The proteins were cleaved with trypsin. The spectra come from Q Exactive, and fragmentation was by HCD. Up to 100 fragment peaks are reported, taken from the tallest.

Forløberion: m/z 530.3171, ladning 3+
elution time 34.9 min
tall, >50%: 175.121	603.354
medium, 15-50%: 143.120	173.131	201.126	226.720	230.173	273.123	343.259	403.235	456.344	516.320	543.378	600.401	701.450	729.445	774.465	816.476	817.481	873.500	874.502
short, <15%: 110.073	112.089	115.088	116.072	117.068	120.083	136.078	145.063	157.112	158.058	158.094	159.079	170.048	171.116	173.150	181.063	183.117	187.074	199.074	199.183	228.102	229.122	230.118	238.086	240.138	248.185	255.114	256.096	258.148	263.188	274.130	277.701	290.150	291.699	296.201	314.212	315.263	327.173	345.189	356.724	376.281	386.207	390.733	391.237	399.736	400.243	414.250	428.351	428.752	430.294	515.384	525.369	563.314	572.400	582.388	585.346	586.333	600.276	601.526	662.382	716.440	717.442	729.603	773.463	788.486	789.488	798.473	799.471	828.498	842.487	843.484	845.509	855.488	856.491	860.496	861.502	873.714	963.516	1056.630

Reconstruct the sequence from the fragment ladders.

The precursor's neutral mass is 1587.929 Da, given m/z 530.3171 and charge 3+.

The y ions, taken from the C-terminus, build up from water plus a proton (19.018):
y1 175.121: +156.103 = R
y2 290.150: +115.029 = D
y3 403.235: +113.085 = L/I
y4 516.320: +113.085 = L/I
y5 603.354: +87.034 = S
y6 716.440: +113.086 = L/I
y7 773.463: +57.023 = G
y8 860.496: +87.033 = S
Delta (MH+ - last y): 728.44 = residues left unassigned

From the N-terminus, the b series, with one proton (1.007) as its origin:
b1 343.259: +342.252 = L/I with the terminal +229.16
b2 456.344: +113.085 = L/I
b3 543.378: +87.034 = S
b4 600.401: +57.023 = G
b5 729.445: +129.044 = E
b6 816.476: +87.031 = S
b7 873.500: +57.024 = G

The assignment is [TMT6plex]-LLSGESGISLIDR, and calculation gives its mass as 1587.903 Da. These steps cannot tell L from I.

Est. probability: 0.99
Marked peaks:
* 112.089 = imm. R-NH3
* 117.068 = SG-CO internal
* 143.120 = GI-CO internal
* 145.063 = SG internal
* 157.112 = y1-H2O
* 158.094 = y1-NH3
* 159.079 = GE-CO internal
* 171.116 = GI internal
* 173.131 = LS-CO internal
* 175.121 = y1
* 183.117 = LS-H2O internal
* 187.074 = GE internal
* 201.126 = LS internal
* 229.122 = ID internal
* 230.173 = whole tag
* 240.138 = LSG-H2O internal
* 258.148 = LSG internal
* 273.123 = y2-NH3
* 274.130 = y2-NH3 isotope
* 290.150 = y2
* 296.201 = ISL-H2O internal
* 314.212 = ISL internal
* 315.263 = a1
* 343.259 = b1
* 386.207 = y3-NH3
* 403.235 = y3
* 428.351 = a2
* 456.344 = b2
* 515.384 = a3
* 516.320 = y4
* 525.369 = b3-H2O
* 543.378 = b3
* 572.400 = a4
* 582.388 = b4-H2O
* 585.346 = y5-H2O
* 586.333 = y5-NH3
* 600.401 = b4
* 603.354 = y5
* 701.450 = a5
* 716.440 = y6
* 729.445 = b5
* 773.463 = y7
* 788.486 = a6
* 798.473 = b6-H2O
* 816.476 = b6
* 817.481 = b6 isotope
* 842.487 = y8-H2O
* 845.509 = a7
* 855.488 = b7-H2O
* 860.496 = y8
* 873.500 = b7